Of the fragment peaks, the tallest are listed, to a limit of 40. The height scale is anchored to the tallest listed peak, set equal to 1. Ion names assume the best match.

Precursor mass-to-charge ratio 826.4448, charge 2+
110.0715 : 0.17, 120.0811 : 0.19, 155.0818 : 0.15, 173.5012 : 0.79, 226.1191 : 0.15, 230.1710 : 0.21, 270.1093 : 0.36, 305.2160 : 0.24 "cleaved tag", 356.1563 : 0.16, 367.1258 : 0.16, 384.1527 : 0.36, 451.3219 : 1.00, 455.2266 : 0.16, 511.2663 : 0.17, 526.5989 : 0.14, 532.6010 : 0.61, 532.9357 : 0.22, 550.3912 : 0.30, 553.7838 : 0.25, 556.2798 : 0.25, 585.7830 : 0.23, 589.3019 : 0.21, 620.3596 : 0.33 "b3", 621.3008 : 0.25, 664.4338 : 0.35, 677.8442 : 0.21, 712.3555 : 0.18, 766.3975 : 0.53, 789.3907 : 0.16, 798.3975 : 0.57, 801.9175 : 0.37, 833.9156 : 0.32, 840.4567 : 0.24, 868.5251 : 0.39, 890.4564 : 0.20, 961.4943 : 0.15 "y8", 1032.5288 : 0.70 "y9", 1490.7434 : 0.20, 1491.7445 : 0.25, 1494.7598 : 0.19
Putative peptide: (+304.21)-SLDAPSWPGVYR - 60%; something else - 40%
Observed mass: 1650.875 Da

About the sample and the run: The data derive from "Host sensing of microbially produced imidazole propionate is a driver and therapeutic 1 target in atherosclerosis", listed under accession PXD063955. The sample is from Mus musculus. The digesting enzyme was trypsin. Instrument: Orbitrap Fusion, HCD.